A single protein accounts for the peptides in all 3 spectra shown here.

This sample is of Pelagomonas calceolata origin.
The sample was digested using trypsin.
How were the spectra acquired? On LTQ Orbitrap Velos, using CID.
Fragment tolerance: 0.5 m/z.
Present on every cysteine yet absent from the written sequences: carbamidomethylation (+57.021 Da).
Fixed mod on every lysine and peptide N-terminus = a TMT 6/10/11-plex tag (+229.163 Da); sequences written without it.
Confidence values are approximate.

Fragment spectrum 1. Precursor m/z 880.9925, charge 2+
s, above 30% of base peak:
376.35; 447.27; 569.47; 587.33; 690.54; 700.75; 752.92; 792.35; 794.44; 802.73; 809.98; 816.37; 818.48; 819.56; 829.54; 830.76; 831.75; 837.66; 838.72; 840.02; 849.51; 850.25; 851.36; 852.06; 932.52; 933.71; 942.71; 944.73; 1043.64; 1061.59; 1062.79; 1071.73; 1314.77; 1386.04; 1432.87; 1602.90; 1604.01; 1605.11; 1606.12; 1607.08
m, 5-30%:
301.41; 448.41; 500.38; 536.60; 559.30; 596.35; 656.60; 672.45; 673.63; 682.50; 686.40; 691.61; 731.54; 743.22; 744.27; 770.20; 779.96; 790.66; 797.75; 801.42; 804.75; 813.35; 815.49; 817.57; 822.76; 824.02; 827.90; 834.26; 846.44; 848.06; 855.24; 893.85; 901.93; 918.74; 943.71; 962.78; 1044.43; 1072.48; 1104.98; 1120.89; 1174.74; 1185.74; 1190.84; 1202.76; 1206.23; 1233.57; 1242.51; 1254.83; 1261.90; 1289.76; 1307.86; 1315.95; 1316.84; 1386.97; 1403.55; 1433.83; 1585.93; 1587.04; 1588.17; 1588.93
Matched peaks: y(1) = 376.35, y(2) = 447.27, y(4) = 690.54, y(6) = 932.52, y(7) = 1061.59, y(8) = 1174.74, y(9) = 1261.90, y(11) = 1432.87, b(3) = 500.38, b(4) = 587.33, b(5) = 700.75, b(6) = 829.54, b(7) = 942.71, b(8) = 1071.73, b(9) = 1185.74, b(10) = 1314.77, b(4)-18 = 569.47, b(5)-18 = 682.50, a(1) = 301.41, a(4) or y(3)-17 = 559.30, a(5) or y(4)-18 = 672.45, y(5)-18 or a(6) = 801.42, y(2) 13C = 448.41, y(4) 13C = 691.61, y(6) 13C = 933.71, b(7) 13C = 943.71, b(10) 13C = 1315.95, y(11) 13C = 1433.83
Proposed peptide: VGNSLELENEAK - 0.99

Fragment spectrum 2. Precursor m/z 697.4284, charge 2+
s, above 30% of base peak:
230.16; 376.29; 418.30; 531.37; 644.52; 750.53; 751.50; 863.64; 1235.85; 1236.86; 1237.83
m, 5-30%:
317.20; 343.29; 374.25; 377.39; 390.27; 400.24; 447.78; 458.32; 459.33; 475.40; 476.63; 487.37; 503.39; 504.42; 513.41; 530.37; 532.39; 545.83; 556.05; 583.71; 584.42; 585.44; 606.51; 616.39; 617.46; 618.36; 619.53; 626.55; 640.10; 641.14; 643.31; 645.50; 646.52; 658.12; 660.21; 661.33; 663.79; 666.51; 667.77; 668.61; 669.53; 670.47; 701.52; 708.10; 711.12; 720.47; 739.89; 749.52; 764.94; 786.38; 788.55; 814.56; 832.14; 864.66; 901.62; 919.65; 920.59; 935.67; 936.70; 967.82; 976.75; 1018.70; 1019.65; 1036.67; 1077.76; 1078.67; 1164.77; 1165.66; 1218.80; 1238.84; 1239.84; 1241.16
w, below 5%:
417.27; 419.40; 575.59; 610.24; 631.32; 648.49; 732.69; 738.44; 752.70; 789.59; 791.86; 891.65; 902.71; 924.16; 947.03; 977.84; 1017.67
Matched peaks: y(1) = 376.29, y(2) = 475.40, y(3) = 606.51, y(5) = 750.53, y(6) = 863.64, y(7) = 976.75, y(8) = 1077.76, b(1) = 317.20, b(2) = 418.30, b(3) = 531.37, b(4) = 644.52, b(5) = 701.52, b(6) = 788.55, b(7) = 919.65, b(8) = 1018.70, y(2)-17 = 458.32, b(2)-18 = 400.24, b(3)-18 = 513.41, b(4)-18 = 626.55, b(7)-18 = 901.62, a(2) = 390.27, a(3) = 503.39, y(1) 13C = 377.39, b(2) 13C = 419.40, y(2)-17 13C = 459.33, b(3) 13C = 532.39, b(4) 13C = 645.50, y(5) 13C = 751.50, b(6) 13C = 789.59, y(6) 13C = 864.66, b(7)-18 13C = 902.71, b(7) 13C = 920.59, y(7) 13C = 977.84, b(8) 13C = 1019.65, y(8) 13C = 1078.67
Proposed peptide: STIIGSMVK - 0.99

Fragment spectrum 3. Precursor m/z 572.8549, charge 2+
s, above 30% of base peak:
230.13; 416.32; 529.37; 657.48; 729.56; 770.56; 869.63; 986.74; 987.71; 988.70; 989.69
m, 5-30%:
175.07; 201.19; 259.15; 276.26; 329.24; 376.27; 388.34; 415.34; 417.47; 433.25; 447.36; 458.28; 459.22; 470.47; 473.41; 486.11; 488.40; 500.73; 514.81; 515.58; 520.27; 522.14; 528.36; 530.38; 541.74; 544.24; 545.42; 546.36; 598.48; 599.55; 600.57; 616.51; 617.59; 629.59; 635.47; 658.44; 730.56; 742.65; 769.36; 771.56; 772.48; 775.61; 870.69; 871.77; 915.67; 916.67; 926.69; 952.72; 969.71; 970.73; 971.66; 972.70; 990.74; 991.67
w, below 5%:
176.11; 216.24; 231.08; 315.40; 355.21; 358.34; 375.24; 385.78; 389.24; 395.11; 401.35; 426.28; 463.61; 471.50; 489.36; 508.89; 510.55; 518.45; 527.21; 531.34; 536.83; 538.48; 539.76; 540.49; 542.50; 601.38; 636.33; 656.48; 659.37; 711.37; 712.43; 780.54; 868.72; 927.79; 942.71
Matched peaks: y(1) = 175.07, y(2) = 276.26, y(3) = 375.24, y(4) = 488.40, y(5) = 616.51, y(6) = 729.56, b(1) = 416.32, b(2) = 529.37, b(3) = 657.48, b(4) = 770.56, b(5) = 869.63, b(6) = 970.73, y(2)-17 = 259.15, y(4)-18 = 470.47, y(5)-18 = 598.48, b(6)-18 = 952.72, a(1) = 388.34, a(3) = 629.59, a(6) = 942.71, b(1) 13C = 417.47, y(4) 13C = 489.36, b(2) 13C = 530.38, y(5) 13C = 617.59, b(3) 13C = 658.44, y(6) 13C = 730.56, b(4) 13C = 771.56, b(5) 13C = 870.69, b(6) 13C = 971.66
Proposed peptide: WLQIVTR - 0.99

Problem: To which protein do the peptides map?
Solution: PH domain-containing protein (PCAL00307_LOCUS4653, A0A7S4E408).

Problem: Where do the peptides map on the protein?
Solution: VGNSLELENEAK (115-126), STIIGSMVK (383-391), WLQIVTR (510-516).

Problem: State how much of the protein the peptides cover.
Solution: Out of 1024 residues, 28; that is 3%.